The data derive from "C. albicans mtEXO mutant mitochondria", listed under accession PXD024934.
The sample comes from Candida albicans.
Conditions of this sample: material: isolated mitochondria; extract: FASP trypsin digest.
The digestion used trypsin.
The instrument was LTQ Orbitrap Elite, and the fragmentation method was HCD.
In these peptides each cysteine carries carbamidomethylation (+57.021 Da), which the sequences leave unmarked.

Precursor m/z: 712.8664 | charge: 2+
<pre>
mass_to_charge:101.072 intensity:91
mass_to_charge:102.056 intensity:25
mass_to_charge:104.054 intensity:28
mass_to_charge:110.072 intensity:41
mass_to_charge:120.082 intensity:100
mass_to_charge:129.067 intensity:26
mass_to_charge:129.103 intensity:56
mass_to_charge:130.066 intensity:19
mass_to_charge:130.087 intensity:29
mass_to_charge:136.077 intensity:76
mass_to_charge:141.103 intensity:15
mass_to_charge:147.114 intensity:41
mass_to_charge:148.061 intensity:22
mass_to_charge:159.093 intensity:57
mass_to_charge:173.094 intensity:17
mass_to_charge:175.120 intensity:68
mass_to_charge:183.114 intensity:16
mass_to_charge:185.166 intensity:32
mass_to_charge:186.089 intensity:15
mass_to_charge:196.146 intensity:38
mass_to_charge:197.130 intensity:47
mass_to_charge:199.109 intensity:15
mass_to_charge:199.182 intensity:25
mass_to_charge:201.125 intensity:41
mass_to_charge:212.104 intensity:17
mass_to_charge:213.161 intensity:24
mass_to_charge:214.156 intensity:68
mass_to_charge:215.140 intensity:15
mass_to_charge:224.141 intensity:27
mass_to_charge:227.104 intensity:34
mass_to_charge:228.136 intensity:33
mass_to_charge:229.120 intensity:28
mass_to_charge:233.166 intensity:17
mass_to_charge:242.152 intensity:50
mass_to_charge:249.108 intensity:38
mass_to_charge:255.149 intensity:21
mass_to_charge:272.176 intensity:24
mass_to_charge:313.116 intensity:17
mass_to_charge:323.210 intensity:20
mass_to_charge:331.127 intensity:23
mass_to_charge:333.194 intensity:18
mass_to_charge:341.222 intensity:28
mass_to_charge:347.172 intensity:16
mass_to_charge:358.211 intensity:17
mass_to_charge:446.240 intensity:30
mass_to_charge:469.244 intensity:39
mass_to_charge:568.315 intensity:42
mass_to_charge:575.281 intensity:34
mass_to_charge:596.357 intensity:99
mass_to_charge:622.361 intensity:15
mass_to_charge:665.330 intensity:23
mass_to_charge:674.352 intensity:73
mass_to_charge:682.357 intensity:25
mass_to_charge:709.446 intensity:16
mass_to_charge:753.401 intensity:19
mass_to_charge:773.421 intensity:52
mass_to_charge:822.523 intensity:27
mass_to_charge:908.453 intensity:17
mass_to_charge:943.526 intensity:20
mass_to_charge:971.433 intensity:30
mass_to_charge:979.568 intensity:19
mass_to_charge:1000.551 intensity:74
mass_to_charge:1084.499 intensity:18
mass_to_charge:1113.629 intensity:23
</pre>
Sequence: QLVIFDDFNWK (near certain)
Monoisotopic mass: 1423.7136 Da
Mass error: +3.3 ppm
Cleavages seen: 5 of 10
Source protein: Modfp (MODF, Q5AKU8)
Residues: 317-327
Taxon: Candida albicans
Residues whose order the peaks leave open: Q1-L2, F5-N9
Assignments:
- immonium F, 120.082
- a(1), 101.072
- a(2), 214.156
- immonium W, 159.093
- y(1)-H2O, 129.103
- b(2), 242.152
- y(1), 147.114
- y(7), 971.433
- y(1)-NH3, 130.087
- b(3), 341.222
- b(2)-H2O, 224.141
- b(3)-H2O, 323.210
- y(2), 333.194